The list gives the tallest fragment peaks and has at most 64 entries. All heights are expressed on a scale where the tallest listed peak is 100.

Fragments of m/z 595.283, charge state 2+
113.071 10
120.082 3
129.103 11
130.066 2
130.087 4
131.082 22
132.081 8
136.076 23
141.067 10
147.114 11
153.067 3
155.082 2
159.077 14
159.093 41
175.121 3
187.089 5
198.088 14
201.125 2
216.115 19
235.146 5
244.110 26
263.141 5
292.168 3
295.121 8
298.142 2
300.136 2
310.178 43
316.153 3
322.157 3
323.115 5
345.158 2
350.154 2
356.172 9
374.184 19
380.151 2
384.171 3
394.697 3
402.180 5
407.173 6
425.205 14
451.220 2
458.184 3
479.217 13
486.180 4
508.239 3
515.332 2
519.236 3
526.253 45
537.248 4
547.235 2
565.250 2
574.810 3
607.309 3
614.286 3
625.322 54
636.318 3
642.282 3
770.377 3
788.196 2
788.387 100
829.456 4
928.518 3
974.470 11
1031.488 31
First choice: GTGWYVTDYK - confident
Chemical formula: C56H76N12O17
Monoisotopic mass: 1188.5451 Da
Backbone bonds with an ion: 8 of 9
Precursor neutral mass: 1188.551 Da
Residues whose order the peaks leave open: G1-T2
Annotation: 129.103 [y1-H2O]; 130.087 [y1-NH3]; 131.082 [a2]; 136.076 [immonium Y]; 141.067 [b2-H2O]; 147.114 [y1]; 159.077 [b2]; 159.093 [immonium W]; 198.088 [b3-H2O]; 201.125 [int. VT]; 216.115 [int. GW-CO]; 235.146 [int. YV-CO]; 244.110 [int. GW]; 263.141 [int. YV]; 292.168 [y2-H2O]; 298.142 [int. VTD-H2O]; 310.178 [y2]; 316.153 [int. VTD]; 322.157 [int. WY-CO]; 345.158 [int. TGW]; 350.154 [int. WY]; 374.184 [a4]; 384.171 [b4-H2O]; 394.697 [y6 2+]; 402.180 [b4]; 407.173 [int. GWY]; 425.205 [y3]; 479.217 [int. YVTD]; 508.239 [y4-H2O]; 526.253 [y4]; 537.248 [a5]; 547.235 [b5-H2O]; 565.250 [b5]; 607.309 [y5-H2O]; 625.322 [y5]; 770.377 [y6-H2O]; 788.387 [y6]; 974.470 [y7]; 1031.488 [y8]

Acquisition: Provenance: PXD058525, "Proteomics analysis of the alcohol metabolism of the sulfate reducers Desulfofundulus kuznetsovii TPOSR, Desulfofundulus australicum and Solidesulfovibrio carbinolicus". Conditions of this sample: material: cells; genotype: wild type; treatment: electron donor: methanol; dose: 20 mM; medium: sulfate basal medium with cobalt and vitamin B12; time: mid-exponential phase. Enzyme: trypsin. Recorded with HCD fragmentation (instrument: Orbitrap Exploris 480).